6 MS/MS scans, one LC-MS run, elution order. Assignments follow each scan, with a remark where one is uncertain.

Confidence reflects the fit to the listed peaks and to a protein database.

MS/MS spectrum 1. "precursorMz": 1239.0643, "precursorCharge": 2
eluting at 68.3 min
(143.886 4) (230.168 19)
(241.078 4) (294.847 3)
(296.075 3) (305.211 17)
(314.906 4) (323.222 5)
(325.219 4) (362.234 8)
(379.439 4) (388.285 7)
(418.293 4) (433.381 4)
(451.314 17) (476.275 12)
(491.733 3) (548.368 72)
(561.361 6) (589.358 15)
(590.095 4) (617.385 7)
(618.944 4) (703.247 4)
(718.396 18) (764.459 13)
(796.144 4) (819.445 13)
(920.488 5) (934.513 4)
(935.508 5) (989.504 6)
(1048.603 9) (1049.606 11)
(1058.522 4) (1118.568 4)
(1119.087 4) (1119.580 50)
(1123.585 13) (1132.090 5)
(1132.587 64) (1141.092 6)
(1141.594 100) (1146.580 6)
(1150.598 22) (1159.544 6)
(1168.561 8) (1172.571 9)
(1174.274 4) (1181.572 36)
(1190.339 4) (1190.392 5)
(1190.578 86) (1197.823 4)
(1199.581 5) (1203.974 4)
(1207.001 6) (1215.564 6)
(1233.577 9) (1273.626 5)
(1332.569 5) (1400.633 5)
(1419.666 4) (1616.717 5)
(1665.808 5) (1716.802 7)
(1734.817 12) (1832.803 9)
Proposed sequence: [TMTpro]-GNIETTS[Phospho]EDGQVFS[Phospho]PK[TMTpro]
How sure: 95%
Intensity explained: 29%; Bonds covered: 9 of 15; Protein: Zinc finger CCCH domain-containing protein 13 (ZC3H13, Q5T200); Protein's organism: Homo sapiens; Measured neutral mass: 2476.114 Da
Ions assigned: [(548.368, "y2"), (718.396, "b4"), (451.314, "y1"), (305.211, "whole tag"), (589.358, "b3"), (764.459, "y4-98"), (819.445, "b5"), (476.275, "b2"), (1049.606, "y7-98 M+1"), (1233.577, "b9-98"), (1048.603, "y7-98"), (362.234, "b1"), (617.385, "y3-98"), (561.361, "a3"), (1146.580, "y7"), (989.504, "b7-98"), (920.488, "b6"), (1118.568, "b8-98")]

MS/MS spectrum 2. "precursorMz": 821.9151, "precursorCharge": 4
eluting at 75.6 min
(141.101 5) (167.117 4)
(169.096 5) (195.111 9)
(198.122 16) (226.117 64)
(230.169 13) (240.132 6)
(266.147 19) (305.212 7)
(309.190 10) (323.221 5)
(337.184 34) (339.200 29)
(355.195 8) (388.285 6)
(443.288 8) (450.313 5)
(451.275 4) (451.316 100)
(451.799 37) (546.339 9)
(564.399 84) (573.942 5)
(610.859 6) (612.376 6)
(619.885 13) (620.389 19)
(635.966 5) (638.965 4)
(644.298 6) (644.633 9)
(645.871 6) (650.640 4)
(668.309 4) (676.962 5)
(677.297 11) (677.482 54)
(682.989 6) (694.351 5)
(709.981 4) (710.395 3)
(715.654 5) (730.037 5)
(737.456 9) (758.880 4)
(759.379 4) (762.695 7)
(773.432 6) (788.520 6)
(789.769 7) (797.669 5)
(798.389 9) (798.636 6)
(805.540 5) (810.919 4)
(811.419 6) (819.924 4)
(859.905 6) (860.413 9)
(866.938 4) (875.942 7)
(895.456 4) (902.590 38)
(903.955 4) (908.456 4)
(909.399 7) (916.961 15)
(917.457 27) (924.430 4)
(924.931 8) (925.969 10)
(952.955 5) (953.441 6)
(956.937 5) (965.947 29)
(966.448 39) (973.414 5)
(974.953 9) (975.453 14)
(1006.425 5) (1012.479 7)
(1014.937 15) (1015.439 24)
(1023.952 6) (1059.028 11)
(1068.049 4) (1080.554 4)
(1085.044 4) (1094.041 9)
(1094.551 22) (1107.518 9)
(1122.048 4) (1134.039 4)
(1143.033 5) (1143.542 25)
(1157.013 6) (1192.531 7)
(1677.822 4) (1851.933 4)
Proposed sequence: [TMTpro]-K[TMTpro]RES[Phospho]ES[Phospho]ESDETPPAAPQLIK[TMTpro]
How sure: 95%
Intensity explained: 49%; Bonds covered: 7 of 19; Protein: H/ACA ribonucleoprotein complex subunit DKC1 (DKC1, O60832); Protein's organism: Homo sapiens; Measured neutral mass: 3283.631 Da
Ions assigned: [(451.316, "y1"), (564.399, "y2"), (677.482, "y3"), (902.590, "y5"), (451.799, "y5^2+"), (337.184, "int. PPAA"), (339.200, "int. PQL"), (1015.439, "b11-18^2+ M+1"), (620.389, "y9^2+ M+1"), (266.147, "int. PPA"), (1014.937, "b11-18^2+"), (975.453, "b11-98^2+ M+1"), (619.885, "y9^2+"), (974.953, "b11-98^2+"), (546.339, "b4-98^2+"), (860.413, "b9-98^2+ M+1"), (1107.518, "b14-98^2+"), (924.931, "b10-98^2+ M+1"), (443.288, "y5-17^2+"), (305.212, "whole tag"), (240.132, "int. PAA"), (788.520, "y4-17"), (859.905, "b9-98^2+"), (610.859, "b5-98^2+"), (805.540, "y4"), (973.414, "b10^2+"), (1143.033, "b15-98^2+"), (759.379, "b7-98^2+ M+1"), (924.430, "b10-98^2+"), (758.880, "b7-98^2+")]

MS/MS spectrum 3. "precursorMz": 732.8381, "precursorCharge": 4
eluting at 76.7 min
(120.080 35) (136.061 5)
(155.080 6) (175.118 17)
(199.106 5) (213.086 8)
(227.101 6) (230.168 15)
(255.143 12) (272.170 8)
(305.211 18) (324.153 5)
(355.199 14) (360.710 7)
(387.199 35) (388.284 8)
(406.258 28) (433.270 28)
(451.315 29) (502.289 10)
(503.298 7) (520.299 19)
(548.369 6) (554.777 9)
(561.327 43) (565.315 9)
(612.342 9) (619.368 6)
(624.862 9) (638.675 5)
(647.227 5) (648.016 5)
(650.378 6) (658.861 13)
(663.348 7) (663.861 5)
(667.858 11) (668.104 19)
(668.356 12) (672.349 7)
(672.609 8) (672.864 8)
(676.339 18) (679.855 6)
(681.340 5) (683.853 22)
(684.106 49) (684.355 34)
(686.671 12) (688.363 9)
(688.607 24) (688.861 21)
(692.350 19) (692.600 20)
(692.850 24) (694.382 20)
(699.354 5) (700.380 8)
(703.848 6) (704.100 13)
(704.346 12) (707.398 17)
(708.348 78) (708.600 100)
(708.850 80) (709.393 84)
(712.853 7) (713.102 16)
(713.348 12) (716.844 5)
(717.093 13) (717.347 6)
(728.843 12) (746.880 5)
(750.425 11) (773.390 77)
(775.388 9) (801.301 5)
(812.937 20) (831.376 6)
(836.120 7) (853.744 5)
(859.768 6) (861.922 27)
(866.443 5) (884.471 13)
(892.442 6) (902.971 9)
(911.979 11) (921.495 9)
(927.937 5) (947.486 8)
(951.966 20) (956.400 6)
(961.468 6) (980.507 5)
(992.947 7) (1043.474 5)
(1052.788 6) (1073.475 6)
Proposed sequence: [TMTpro]-TPFGPLSSRS[Phospho]APAS[Phospho]PTHPGLM[Oxidation]SPR
How sure: 50%
Runners-up: [TMTpro]-TPFGPLS[Phospho]SRSAPAS[Phospho]PTHPGLM[Oxidation]SPR (prob. 20%); [TMTpro]-TPFGPLSS[Phospho]RSAPAS[Phospho]PTHPGLM[Oxidation]SPR (prob. 20%)
Localization is not certain.
Measured neutral mass: 2927.323 Da
Ions assigned (top candidate): [(708.600, "precursor-98^4+ M+1"), (709.393, "y7-64"), (708.850, "y14-98^2+"), (708.348, "precursor-98^4+"), (773.390, "y7"), (120.080, "imm. F"), (387.199, "y7^2+"), (406.258, "b1"), (861.922, "b14-98^2+"), (694.382, "b11-98^2+"), (305.211, "whole tag"), (676.339, "y6"), (707.398, "b4"), (175.118, "y1"), (355.199, "y7-64^2+"), (658.861, "b10-98^2+"), (717.093, "precursor-64^4+ M+1"), (255.143, "y2-17"), (612.342, "y6-64"), (554.777, "y10^2+"), (272.170, "y2"), (650.378, "b3"), (717.347, "precursor-64^4+ M+2"), (892.442, "y8-18"), (716.844, "precursor-64^4+")]

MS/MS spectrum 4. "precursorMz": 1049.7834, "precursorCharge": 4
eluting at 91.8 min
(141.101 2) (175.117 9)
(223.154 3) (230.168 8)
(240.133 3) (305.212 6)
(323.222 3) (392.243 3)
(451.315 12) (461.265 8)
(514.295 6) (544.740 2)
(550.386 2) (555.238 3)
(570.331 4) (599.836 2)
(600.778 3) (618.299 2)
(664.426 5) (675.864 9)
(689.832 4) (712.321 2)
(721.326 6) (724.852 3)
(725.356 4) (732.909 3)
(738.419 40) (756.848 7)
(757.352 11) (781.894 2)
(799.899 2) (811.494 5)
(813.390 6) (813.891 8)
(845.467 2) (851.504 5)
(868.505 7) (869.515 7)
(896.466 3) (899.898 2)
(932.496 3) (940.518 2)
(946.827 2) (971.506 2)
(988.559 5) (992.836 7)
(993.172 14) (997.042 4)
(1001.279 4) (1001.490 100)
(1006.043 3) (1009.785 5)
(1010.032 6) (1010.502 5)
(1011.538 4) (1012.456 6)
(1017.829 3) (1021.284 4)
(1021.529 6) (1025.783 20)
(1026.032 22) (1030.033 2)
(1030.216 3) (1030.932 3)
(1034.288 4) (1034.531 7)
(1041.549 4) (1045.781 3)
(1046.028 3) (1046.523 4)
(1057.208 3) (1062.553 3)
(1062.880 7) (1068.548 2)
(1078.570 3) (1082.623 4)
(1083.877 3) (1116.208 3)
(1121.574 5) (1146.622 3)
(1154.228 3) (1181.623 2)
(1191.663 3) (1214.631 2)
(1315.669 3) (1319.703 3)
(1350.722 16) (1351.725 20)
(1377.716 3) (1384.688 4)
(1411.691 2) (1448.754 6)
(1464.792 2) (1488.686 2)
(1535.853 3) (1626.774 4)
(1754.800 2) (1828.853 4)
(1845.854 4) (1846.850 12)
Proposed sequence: [TMTpro]-SS[Phospho]PQLDPLRK[TMTpro]S[Phospho]PTM[Oxidation]EQAVQTASAHLPAPAAVGR
How sure: 70%
Runners-up: [TMTpro]-SS[Phospho]PQLDPLRK[TMTpro]SPTM[Oxidation]EQAVQT[Phospho]ASAHLPAPAAVGR (prob. 10%); anything else (prob. 20%)
Localization is not certain.
Measured neutral mass: 4195.104 Da
Ions assigned (top candidate): [(738.419, "y8"), (175.117, "y1"), (461.265, "b2-98"), (305.212, "whole tag"), (1012.456, "b6"), (851.504, "y9"), (988.559, "y10"), (1011.538, "b7-98"), (570.331, "y6"), (1146.622, "y12"), (392.243, "b1"), (940.518, "b11-98^2+")]

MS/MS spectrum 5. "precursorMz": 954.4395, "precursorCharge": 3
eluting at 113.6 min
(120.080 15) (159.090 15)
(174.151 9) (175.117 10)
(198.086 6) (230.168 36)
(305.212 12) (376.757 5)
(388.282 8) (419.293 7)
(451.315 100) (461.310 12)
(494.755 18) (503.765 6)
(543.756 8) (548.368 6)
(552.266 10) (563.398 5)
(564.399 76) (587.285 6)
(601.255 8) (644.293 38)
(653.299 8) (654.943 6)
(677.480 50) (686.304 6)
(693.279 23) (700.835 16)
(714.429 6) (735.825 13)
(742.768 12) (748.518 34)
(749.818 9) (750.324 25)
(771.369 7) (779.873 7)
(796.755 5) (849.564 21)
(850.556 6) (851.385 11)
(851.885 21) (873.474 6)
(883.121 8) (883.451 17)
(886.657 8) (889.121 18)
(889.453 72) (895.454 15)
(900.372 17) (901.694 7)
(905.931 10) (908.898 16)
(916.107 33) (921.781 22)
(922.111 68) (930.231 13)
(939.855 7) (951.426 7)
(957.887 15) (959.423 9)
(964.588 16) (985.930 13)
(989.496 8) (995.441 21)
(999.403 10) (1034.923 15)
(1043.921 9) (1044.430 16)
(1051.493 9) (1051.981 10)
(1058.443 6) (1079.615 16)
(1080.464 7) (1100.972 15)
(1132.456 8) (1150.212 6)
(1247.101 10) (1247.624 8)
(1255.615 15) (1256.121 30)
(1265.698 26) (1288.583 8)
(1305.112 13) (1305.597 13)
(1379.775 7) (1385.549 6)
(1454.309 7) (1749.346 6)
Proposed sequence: [TMTpro]-RGTGQS[Phospho]DDS[Phospho]DIWDDTALIK[TMTpro]
How sure: 85%
Runners-up: [TMTpro]-RGT[Phospho]GQSDDS[Phospho]DIWDDTALIK[TMTpro] (prob. 10%)
Localization is not certain.
Intensity explained: 43%; Bonds covered: 10 of 18; Protein: Survival motor neuron protein (SMN1, Q16637); Protein's organism: Homo sapiens; Measured neutral mass: 2860.297 Da
Ions assigned (top candidate): [(451.315, "y1"), (564.399, "y2"), (922.111, "precursor-98^3+ M+1"), (677.480, "y3"), (748.518, "y4"), (1265.698, "y8"), (693.279, "b10-98^2+"), (921.781, "precursor-98^3+"), (849.564, "y5"), (494.755, "b7-98^2+"), (900.372, "b13-98^2+"), (1044.430, "b16-98^2+ M+1"), (964.588, "y6"), (1079.615, "y7"), (159.090, "imm. W"), (957.887, "b14-98^2+"), (461.310, "b1"), (305.212, "whole tag"), (552.266, "b8-98^2+"), (749.818, "b11-98^2+"), (1043.921, "b16-98^2+"), (601.255, "b8^2+"), (1385.549, "b10-98"), (873.474, "b6-98")]

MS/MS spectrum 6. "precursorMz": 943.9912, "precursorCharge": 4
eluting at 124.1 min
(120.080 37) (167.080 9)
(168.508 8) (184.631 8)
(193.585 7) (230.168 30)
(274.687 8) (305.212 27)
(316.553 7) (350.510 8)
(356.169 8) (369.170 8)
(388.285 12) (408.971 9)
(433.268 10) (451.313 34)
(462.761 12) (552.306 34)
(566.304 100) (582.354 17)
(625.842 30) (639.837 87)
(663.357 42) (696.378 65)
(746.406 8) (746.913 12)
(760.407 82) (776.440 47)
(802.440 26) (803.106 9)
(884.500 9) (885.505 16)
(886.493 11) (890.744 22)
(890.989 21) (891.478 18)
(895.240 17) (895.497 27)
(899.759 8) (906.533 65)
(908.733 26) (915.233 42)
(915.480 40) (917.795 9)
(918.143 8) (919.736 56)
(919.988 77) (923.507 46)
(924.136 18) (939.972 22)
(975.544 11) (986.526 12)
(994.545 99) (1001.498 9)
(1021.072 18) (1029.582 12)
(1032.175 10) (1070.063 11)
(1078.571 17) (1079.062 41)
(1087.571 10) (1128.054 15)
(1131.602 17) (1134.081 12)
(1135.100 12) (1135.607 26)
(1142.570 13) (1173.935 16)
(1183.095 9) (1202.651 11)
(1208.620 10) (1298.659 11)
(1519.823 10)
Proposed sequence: [TMTpro]-QTELFAHFIQPSAQK[TMTpro]S[Phospho]PTS[Phospho]PLNMK[TMTpro]
How sure: 60%
Runners-up: [TMTpro]-QTELFAHFIQPSAQK[TMTpro]SPT[Phospho]S[Phospho]PLNMK[TMTpro] (prob. 15%); [TMTpro]-QTELFAHFIQPS[Phospho]AQK[TMTpro]SPTS[Phospho]PLNMK[TMTpro] (prob. 10%); anything else (prob. 15%)
Localization is not certain.
Measured neutral mass: 3771.936 Da
Ions assigned (top candidate): [(566.304, "b7^2+"), (994.545, "b6"), (639.837, "b8^2+"), (760.407, "b10^2+"), (696.378, "b9^2+"), (906.533, "y5"), (776.440, "b4"), (923.507, "b5"), (663.357, "b3"), (120.080, "imm. F"), (451.313, "y1"), (305.212, "whole tag"), (1131.602, "b7"), (582.354, "y2"), (1078.571, "y14-98^2+"), (986.526, "y12-98^2+"), (1202.651, "b16-98^2+"), (975.544, "y6-98"), (433.268, "b1"), (356.169, "int. FAH")]

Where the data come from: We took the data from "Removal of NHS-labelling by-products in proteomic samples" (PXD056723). The study's record names Homo sapiens and Bos taurus. Tryptic digests labelled with TMTpro, quenched/treated with Tris, hydroxylamine or methylamine (or methanol, ammonium hydroxide for protein mix, 3 h); channels pooled and phosphopeptides enriched with magnetic Zr IMAC beads; LC-MS/MS on Orbitrap Ascend. Experimental condition: strain: Expi293; material: cell line tryptic peptides; treatment: pooled quench conditions; extract: phosphopeptide enriched (Zr IMAC); pooled channels: Tris, hydroxylamine, methylamine quench. Digestion was done with trypsin. Acquisition: HCD on Orbitrap Ascend.